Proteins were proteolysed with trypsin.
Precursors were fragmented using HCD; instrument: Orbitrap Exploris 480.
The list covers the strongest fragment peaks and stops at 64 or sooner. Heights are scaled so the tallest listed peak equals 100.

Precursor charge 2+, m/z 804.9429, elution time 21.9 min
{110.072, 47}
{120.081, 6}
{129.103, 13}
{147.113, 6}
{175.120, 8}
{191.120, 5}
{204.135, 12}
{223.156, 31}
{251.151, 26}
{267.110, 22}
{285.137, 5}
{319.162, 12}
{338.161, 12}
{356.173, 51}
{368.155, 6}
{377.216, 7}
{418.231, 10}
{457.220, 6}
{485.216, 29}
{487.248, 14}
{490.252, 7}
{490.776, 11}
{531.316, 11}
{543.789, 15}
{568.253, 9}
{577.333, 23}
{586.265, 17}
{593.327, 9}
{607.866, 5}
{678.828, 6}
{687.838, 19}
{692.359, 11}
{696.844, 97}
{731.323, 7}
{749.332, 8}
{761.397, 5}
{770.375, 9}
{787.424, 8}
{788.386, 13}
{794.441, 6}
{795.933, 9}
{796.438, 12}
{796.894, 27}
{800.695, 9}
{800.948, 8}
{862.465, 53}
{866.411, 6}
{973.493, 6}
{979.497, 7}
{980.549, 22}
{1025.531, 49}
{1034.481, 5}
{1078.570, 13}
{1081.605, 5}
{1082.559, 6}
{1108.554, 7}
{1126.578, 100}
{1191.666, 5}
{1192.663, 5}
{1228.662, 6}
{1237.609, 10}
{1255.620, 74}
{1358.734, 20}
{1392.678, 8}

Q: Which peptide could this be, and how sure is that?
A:
  HISNSNVNLVIVDGK, probability 99%

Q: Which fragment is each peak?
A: {"imm H": 110.07, "y1-H2O": 129.10, "y1": 147.11, "y2": 204.14, "a2": 223.16, "b2": 251.15, "y3": 319.16, "y4": 418.23, "b9(2+)": 490.25, "y5": 531.32, "prec-H2O(2+)": 795.93, "prec-H2O(2+) 13C": 796.44, "b8": 866.41, "b9": 979.50, "b10": 1078.57, "y13": 1358.73}
Probably co-isolated: AFHETYGLDTVTTR, 2+, precursor 805.90. Ions: y1 175.12, b3 356.17, y3 377.22, b4 485.22, y5 577.33, b5 586.27, y6 692.36, b6 749.33, y8 862.47, y9 1025.53, y10 1126.58, y11 1255.62, y12 1392.68